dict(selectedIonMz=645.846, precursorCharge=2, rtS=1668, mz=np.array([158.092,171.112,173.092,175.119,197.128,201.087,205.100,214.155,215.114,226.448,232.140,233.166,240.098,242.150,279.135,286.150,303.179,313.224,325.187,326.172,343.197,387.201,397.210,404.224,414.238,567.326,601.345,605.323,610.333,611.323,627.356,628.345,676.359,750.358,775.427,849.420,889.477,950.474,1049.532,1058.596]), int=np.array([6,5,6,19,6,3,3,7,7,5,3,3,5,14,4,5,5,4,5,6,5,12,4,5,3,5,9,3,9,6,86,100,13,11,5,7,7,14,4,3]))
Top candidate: LGAVTVSTQMAGR, high
Modified residues: none
Calculated mass: 1289.6762 Da
Explained intensity: 25%
Bonds covered: 8 of 12
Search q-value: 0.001
Precursor neutral mass: 1289.677 Da
Order not fixed by the main ion series: L1-G2, S7-M10
Interpreted peaks: 158.092 is y(1)-NH3; 171.112 is b(2); 175.119 is y(1); 214.155 is a(3); 215.114 is y(2)-NH3; 232.140 is y(2); 242.150 is b(3); 286.150 is y(3)-NH3; 303.179 is y(3); 750.358 is y(7); 849.420 is y(8); 950.474 is y(9); 1049.532 is y(10)

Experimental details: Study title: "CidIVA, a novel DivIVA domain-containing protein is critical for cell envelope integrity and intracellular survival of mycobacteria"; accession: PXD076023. Experimental condition: organism: Mycobacterium smegmatis; material: cell lysate immunoprecipitate; treatment: anti-FLAG pull-down; time: 12 h growth. Enzyme: trypsin. Fragmentation: HCD; instrument: orbitrap.